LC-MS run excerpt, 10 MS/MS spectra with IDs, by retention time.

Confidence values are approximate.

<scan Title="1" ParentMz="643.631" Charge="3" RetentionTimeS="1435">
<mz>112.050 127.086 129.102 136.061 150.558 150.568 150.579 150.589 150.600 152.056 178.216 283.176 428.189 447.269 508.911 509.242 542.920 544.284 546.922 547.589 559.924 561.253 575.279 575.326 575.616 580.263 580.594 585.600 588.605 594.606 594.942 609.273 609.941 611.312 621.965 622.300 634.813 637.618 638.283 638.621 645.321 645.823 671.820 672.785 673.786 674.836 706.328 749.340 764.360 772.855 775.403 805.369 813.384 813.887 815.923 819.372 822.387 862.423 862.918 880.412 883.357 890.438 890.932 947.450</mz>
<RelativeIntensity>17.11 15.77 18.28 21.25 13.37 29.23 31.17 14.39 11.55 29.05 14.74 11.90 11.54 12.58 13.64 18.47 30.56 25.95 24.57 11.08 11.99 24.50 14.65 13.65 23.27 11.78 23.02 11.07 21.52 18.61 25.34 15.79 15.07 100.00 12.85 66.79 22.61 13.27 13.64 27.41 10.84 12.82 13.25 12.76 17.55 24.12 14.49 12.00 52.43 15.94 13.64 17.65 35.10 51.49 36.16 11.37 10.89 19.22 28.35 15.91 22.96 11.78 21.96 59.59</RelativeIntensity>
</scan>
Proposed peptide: GM(+15.99)GQKDSYVGDEAQSKRG (confidence 90%)
Backbone bonds with an ion: 8 of 17
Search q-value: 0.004
Residues the ladder does not order: G1-M2, G3-K5, D6-Y8, E12-A13, S15-G18
Peak labels: y4 = 447.27; y5 = 575.33; y16^3 = 575.62; prec-CH4SO^3 = 622.30; prec-H2O^3 = 637.62; y13^2 = 706.33; y7 = 775.40; y16^2 = 862.92; b8 = 883.36; y8 = 890.44; y9 = 947.45

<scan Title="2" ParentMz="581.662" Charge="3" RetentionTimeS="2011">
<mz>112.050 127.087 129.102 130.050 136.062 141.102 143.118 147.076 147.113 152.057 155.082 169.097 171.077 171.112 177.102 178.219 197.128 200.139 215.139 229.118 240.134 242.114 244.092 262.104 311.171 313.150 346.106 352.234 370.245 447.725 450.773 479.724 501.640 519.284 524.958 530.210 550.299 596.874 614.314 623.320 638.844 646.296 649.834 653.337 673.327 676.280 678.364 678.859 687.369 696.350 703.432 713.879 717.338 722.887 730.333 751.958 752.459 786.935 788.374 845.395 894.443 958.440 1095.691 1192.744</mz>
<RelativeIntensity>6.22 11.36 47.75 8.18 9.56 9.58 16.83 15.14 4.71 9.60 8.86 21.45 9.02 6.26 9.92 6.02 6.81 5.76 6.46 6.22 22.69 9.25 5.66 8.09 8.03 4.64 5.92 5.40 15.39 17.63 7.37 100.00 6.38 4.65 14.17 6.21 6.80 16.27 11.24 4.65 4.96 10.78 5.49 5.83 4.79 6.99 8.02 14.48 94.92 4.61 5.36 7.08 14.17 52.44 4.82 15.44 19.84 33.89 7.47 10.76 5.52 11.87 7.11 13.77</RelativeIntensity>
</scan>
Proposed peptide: AVKAPGFGDNRKNQLK (confidence 90%)
Backbone bonds with an ion: 7 of 15
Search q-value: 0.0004
Species: Homo sapiens
Residues the ladder does not order: A1-V2, G6-D9, N10-N13, Q14-L15
Peak labels: y1-H2O = 129.10; b3-H2O^2 = 141.10; a2 = 143.12; y1 = 147.11; b2 = 171.11; b4-H2O = 352.23; b4 = 370.25; y7^2 = 450.77; y14^3 = 524.96; y11^2 = 638.84; b13^2 = 678.36; y12-NH3^2 = 678.86; y12^2 = 687.37; y13-H2O^2 = 713.88; y13^2 = 722.89; y14^2 = 786.94

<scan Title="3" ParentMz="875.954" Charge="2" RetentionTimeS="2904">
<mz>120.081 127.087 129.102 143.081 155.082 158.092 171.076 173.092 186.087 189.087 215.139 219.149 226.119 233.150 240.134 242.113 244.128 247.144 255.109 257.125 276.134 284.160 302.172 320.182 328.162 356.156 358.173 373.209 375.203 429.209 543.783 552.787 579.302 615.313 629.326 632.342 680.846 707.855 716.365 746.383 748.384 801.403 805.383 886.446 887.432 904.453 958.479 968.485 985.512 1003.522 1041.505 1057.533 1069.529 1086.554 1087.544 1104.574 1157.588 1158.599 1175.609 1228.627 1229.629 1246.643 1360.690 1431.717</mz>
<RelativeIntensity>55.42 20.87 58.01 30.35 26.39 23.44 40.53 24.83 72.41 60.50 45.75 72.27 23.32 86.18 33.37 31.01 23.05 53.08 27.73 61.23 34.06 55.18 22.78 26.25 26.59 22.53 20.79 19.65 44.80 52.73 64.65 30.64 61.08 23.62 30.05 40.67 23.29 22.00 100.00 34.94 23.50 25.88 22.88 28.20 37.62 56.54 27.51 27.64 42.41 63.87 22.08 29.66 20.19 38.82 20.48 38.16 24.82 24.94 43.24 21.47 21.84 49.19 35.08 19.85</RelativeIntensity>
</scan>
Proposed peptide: VFQKENGTVTAANASTL (confidence 99%)
Backbone bonds with an ion: 12 of 16
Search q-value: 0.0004
Species: Homo sapiens
Residues the ladder does not order: V1-F2, K4-E5, G7-T8, T16-L17
Peak labels: imm. F = 120.08; int. AA = 143.08; int. TA-H2O = 155.08; int. AN-CO = 158.09; int. ST-H2O = 171.08; int. TA = 173.09; int. AN = 186.09; int. ST = 189.09; y2-H2O = 215.14; a2 = 219.15; int. TAA-H2O = 226.12; y2 = 233.15; int. TAA = 244.13; b2 = 247.14; int. AAN = 257.13; int. FQ = 276.13; y3-H2O = 302.17; y3 = 320.18; int. AANA = 328.16; b3-NH3 = 358.17; y4-H2O = 373.21; b3 = 375.20; int. KENG = 429.21; b10-H2O^2 = 543.78; b10^2 = 552.79; b11-H2O^2 = 579.30; b5-NH3 = 615.31; y7-H2O = 629.33; b5 = 632.34; b13^2 = 680.85; b14-NH3^2 = 707.86; b14^2 = 716.37; b6 = 746.38; y8 = 748.38; b16-H2O^2 = 801.40; b8-H2O = 886.45; b8-NH3 = 887.43; b8 = 904.45; b9-H2O = 985.51; b9 = 1003.52; b10-H2O = 1086.55; b10-NH3 = 1087.54; b10 = 1104.57; b11-H2O = 1157.59; b11-H2O M+1 = 1158.60; b11 = 1175.61; b12-H2O = 1228.63; b12-H2O M+1 = 1229.63; b12 = 1246.64; b13 = 1360.69; b14 = 1431.72

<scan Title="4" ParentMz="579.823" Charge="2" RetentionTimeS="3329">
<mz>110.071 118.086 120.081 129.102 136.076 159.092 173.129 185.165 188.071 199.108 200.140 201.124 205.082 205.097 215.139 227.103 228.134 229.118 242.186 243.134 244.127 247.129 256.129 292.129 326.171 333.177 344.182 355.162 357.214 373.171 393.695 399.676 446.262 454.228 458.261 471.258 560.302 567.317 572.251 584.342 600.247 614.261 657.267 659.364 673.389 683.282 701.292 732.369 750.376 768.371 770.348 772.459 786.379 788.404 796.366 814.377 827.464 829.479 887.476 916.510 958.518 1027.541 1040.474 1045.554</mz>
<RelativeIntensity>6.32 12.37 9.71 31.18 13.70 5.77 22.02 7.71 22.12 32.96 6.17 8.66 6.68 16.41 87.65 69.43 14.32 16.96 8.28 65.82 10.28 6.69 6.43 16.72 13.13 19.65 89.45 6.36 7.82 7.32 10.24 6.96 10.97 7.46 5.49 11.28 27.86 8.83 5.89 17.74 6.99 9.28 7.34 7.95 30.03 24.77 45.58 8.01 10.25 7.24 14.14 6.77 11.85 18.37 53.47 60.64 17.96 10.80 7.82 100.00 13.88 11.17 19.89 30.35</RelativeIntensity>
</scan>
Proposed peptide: IESGVINLKDA (confidence 99%)
Backbone bonds with an ion: 9 of 10
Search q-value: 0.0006
Species: Homo sapiens
Residues the ladder does not order: D10-A11
Peak labels: y2 = 205.08; a2 = 215.14; b2 = 243.13; int. SGV = 244.13; y3 = 333.18; int. LKD = 357.21; int. ESGV = 373.17; y4 = 446.26; int. NLKD = 471.26; y5 = 560.30; y6 = 673.39; y7 = 772.46; y8 = 829.48; y9 = 916.51; y10-H2O = 1027.54; y10 = 1045.55
Another precursor seems to contribute: SLM(+15.99)DHTIPEV (2+), giving y1 = 118.09; b2 = 201.12; y2 = 247.13; y3 = 344.18; b5 = 600.25; b6 = 701.29; b7 = 814.38; b9 = 1040.47

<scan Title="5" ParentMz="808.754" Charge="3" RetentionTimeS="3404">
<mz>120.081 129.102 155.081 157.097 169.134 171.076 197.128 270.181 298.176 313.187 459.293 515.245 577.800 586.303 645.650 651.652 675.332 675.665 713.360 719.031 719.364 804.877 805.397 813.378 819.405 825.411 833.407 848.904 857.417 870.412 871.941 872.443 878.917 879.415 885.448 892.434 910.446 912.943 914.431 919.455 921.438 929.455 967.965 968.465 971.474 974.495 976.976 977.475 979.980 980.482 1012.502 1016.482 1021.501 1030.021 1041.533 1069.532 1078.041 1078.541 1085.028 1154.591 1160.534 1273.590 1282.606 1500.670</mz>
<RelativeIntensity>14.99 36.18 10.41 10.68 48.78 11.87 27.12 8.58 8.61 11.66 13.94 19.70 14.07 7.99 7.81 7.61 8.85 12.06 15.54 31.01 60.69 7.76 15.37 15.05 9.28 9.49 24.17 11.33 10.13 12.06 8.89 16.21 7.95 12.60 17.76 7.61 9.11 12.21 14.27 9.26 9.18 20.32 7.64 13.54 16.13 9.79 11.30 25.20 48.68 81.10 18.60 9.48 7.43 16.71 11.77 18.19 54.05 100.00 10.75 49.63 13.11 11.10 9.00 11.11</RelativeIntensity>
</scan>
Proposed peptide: VGIPVTDENGNRLGESANAAKQAI (confidence 90%)
Backbone bonds with an ion: 6 of 23
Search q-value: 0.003
Species: Homo sapiens
Residues the ladder does not order: V1-G2, P4-V5, E8-A20, K21-I24
Peak labels: a2 = 129.10; b2 = 157.10; b3 = 270.18; int. PVT = 298.18; y3-H2O = 313.19; y4 = 459.29; y21^3 = 719.03; y21^3 M+1 = 719.36; y17^2 = 871.94; y17^2 M+1 = 872.44; y18^2 = 929.46; y19-NH3^2 = 971.47; y19^2 = 979.98; y19^2 M+1 = 980.48; y11-H2O = 1041.53; y21-NH3^2 = 1069.53; y21^2 = 1078.04; y21^2 M+1 = 1078.54

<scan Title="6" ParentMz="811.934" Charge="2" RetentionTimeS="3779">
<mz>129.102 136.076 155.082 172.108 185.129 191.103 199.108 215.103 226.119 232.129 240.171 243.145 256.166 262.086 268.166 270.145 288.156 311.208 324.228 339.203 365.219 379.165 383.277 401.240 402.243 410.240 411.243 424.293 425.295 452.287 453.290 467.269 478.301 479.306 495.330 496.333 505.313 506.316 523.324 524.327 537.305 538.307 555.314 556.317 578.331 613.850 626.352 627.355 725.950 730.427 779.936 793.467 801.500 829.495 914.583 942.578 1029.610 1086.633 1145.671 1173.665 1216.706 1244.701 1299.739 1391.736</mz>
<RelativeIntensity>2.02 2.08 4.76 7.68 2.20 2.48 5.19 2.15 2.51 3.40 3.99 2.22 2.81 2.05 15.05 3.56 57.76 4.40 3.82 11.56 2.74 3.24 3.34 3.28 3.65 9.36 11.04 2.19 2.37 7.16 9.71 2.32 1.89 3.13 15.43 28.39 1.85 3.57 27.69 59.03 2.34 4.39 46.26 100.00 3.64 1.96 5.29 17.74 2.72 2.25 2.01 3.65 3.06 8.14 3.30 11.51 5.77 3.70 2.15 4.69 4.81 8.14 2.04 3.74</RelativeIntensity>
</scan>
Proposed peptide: LLRPSYVLSGSAM(+15.99)NV (confidence 90%)
Backbone bonds with an ion: 9 of 14
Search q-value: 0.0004
Species: Homo sapiens
Residues the ladder does not order: L1-R3, P4-Y6, N14-V15
Peak labels: imm. Y = 136.08; y2-NH3 = 215.10; y2 = 232.13; y3 = 379.17; b3 = 383.28; b11-H2O^2 = 578.33; b12-H2O^2 = 613.85; b6 = 730.43; prec-CH4SO^2 = 779.94; a7 = 801.50; b7 = 829.50; a8 = 914.58; b8 = 942.58; b9 = 1029.61; b10 = 1086.63; a11 = 1145.67; b11 = 1173.67; a12 = 1216.71; b12 = 1244.70; b13 = 1391.74

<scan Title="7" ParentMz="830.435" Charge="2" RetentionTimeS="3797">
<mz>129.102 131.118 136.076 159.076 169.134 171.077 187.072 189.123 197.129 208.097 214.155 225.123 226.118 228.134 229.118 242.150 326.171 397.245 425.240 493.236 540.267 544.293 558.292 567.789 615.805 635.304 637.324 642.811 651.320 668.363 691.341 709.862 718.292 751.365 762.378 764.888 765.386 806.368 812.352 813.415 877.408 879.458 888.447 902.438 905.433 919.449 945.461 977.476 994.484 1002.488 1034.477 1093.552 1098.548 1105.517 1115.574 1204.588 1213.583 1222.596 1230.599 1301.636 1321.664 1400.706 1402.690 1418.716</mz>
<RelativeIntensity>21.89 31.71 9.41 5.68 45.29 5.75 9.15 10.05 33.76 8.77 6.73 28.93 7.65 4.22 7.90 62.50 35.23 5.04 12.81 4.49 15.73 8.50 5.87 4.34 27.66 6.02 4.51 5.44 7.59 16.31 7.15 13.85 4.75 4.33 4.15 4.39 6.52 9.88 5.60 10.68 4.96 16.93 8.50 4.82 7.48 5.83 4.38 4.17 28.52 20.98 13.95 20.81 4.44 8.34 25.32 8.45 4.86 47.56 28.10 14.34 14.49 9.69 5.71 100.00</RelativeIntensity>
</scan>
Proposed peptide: IQPVEVDKYGNIDAV (confidence 99%)
Backbone bonds with an ion: 8 of 14
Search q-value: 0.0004
Species: Homo sapiens
Residues the ladder does not order: I1-Q2, Y9-D13, A14-V15
Peak labels: imm. Y = 136.08; int. DA-CO = 159.08; int. PV-CO = 169.13; int. DA = 187.07; y2 = 189.12; int. PV = 197.13; a2 = 214.16; b2-NH3 = 225.12; int. QP = 226.12; int. NI = 228.13; int. VE = 229.12; b2 = 242.15; int. PVE = 326.17; int. PVEV = 425.24; int. PVEVD = 540.27; int. PVEVDK = 668.36; y13^2 = 709.86; y7 = 751.37; y14-H2O^2 = 764.89; y14-H2O^2 M+1 = 765.39; y8 = 879.46; y9 = 994.48; y10 = 1093.55; y11-H2O = 1204.59; y11 = 1222.60; y12 = 1321.66; y13-H2O = 1400.71; y13 = 1418.72

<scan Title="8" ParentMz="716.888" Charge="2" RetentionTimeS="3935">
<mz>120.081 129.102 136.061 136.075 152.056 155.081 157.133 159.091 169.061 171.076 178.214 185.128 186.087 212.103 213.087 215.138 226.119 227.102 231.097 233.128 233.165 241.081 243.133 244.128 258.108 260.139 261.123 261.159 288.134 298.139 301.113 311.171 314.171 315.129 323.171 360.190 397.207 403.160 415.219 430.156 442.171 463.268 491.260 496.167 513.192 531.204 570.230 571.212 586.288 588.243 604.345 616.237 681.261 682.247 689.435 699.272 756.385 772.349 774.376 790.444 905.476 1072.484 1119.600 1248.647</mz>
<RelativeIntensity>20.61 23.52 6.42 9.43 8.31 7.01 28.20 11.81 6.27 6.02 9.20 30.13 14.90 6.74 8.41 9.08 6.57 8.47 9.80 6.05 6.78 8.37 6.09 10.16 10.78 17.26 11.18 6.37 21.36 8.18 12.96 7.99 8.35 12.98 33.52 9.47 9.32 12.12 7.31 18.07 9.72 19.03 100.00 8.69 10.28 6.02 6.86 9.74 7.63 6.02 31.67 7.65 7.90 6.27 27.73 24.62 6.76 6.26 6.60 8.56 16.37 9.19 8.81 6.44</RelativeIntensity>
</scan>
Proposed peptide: ALETLDNGKPYVI (confidence 90%)
Backbone bonds with an ion: 5 of 12
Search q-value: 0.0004
Species: Homo sapiens
Residues the ladder does not order: A1-L2, N7-I13
Peak labels: imm. Y = 136.08; a2 = 157.13; b2 = 185.13; b3 = 314.17; b4-H2O = 397.21; b4 = 415.22; y7 = 790.44; y8 = 905.48; y10 = 1119.60; y11 = 1248.65

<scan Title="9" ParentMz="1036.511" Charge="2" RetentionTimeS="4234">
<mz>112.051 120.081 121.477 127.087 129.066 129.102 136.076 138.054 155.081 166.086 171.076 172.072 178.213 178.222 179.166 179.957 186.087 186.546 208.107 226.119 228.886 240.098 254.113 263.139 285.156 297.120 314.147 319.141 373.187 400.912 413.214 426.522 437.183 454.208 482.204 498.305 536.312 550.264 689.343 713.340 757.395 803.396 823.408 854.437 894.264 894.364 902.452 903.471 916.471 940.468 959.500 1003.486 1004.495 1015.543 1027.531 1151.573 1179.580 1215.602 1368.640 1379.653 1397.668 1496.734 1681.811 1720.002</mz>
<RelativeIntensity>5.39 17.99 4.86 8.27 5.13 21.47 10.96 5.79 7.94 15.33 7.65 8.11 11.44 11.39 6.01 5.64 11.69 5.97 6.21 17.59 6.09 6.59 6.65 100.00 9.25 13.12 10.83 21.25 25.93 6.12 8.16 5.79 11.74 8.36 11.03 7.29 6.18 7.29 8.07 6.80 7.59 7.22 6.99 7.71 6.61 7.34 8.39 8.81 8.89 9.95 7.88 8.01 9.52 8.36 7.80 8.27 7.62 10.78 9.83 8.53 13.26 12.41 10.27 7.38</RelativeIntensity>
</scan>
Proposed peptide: GNFYINDKSTGSIVGQQPF (confidence 90%)
Backbone bonds with an ion: 8 of 18
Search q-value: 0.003
Species: Homo sapiens
Residues the ladder does not order: G1-N2, I5-I13, G15-Q16
Peak labels: imm. F = 120.08; imm. Y = 136.08; y1 = 166.09; b2 = 172.07; y2 = 263.14; int. VGQ = 285.16; int. GQQ = 314.15; b3 = 319.14; y3-H2O = 373.19; int. VGQQ = 413.21; a4 = 454.21; b4 = 482.20; b13-H2O = 1379.65; b13 = 1397.67; b14 = 1496.73; b16 = 1681.81

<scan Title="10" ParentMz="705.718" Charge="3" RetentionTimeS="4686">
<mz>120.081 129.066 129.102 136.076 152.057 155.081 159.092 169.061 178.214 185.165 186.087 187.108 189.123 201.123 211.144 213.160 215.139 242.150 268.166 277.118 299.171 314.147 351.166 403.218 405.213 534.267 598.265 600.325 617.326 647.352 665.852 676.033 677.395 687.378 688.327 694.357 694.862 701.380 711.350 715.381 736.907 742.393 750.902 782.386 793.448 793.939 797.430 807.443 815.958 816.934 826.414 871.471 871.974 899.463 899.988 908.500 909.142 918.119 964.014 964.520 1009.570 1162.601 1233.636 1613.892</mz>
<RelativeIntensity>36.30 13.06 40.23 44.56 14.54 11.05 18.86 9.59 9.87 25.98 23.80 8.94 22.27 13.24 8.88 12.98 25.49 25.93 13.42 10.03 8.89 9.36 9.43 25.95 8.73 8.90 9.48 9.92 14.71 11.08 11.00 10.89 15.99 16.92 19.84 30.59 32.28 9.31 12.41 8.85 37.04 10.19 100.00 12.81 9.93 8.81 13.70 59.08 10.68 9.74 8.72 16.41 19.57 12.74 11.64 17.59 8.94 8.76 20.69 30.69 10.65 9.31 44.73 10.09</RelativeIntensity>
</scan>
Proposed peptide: (+42.01)-ASWAKGRSYLAPGLLQGQVA (confidence 99%)
Backbone bonds with an ion: 10 of 19
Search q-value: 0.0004
Species: Homo sapiens
Residues the ladder does not order: A1-G6, R7-L10, V19-A20
Peak labels: imm. Y = 136.08; int. PG = 155.08; imm. W = 159.09; int. QG = 186.09; y2 = 189.12; int. LQ = 242.15; int. PGL = 268.17; y3-H2O = 299.17; int. QGQ = 314.15; b11^2 = 617.33; b12^2 = 665.85; b13^2 = 694.36; b13^2 M+1 = 694.86; y14^2 = 736.91; b14-NH3^2 = 742.39; b14^2 = 750.90; b7-NH3 = 782.39; b15^2 = 807.44; b16^2 = 871.47; b16^2 M+1 = 871.97; b17^2 = 899.99; b18^2 = 964.01; b18^2 M+1 = 964.52; b10 = 1162.60; b11 = 1233.64; b15 = 1613.89

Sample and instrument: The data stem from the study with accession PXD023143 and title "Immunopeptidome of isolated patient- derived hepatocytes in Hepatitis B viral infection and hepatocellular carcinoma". Species: Homo sapiens. These are peptides measured without any protease digest. Spectra were acquired by HCD fragmentation; the instrument was Orbitrap Fusion Lumos.